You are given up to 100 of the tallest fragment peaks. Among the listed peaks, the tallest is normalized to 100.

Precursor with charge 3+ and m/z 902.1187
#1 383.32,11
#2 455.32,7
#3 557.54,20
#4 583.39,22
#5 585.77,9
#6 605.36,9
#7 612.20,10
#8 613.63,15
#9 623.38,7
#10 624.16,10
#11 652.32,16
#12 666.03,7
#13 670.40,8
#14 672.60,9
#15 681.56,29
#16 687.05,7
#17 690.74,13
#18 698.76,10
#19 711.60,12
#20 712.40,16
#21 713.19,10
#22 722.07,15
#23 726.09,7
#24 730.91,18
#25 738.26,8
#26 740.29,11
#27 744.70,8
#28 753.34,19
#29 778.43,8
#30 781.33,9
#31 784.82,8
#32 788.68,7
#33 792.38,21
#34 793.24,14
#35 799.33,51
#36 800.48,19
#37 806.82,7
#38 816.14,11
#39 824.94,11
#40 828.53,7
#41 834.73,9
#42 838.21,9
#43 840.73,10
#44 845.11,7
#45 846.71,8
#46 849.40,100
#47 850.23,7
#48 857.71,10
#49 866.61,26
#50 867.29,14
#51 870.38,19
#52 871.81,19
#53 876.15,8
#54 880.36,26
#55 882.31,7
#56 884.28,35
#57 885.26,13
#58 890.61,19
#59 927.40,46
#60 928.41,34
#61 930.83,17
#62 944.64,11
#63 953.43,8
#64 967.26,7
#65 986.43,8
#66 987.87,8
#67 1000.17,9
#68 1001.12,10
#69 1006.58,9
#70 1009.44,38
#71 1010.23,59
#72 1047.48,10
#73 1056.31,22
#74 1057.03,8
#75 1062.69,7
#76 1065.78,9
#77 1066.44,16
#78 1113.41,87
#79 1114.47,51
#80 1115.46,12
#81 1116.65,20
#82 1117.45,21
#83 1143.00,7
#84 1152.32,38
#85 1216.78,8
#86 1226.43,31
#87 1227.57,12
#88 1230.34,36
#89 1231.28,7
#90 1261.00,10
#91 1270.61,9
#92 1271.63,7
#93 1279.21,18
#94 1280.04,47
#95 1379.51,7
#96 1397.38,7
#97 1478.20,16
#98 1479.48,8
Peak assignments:
383.32	y3
583.39	y5
712.40	y6
799.33	y7
870.38	y8
927.40	y9
1056.31	y10
1113.41	y11
1226.43	y12
698.76	y14++
784.82	y16++
849.40	y17++
930.83	y18++
1009.44	y20++
1066.44	y21++
1116.65	y22++
744.70	y22+++
1152.32	y23++
1216.78	y24++
687.05	b7
845.11	b9
1379.51	b14
740.29	b15++
824.94	b17++
953.43	b20++
1230.34	b25++
1280.04	b26++
781.33	y7-H2O
1057.03	y21-H2O++
1143.00	y23-H2O++
726.09	b8-H2O
730.91	b15-H2O++
880.36	b18-H2O++
987.87	b21-H2O++
1270.61	b26-H2O++
800.48	y7 iso1
928.41	y9 iso1
1114.47	y11 iso1
1227.57	y12 iso1
Peptide: ANSEATLGTYKGDAVLGEGASESLHVK [0.99]
Calculated mass: 2703.3352 Da; Share of listed intensity explained: 55%; Bond coverage: 21 of 26; Residues whose order the peaks leave open: A1-S3, G8-T9, G12-D13, S23-L24

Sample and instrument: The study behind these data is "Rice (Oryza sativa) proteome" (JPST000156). The sample comes from Oryza sativa. The sample: material: undifferentiated cultured cells; extract: tryptic digest. The protease used was trypsin. Measured on LTQ Orbitrap. Fragment m/z values are accurate only to about 0.5.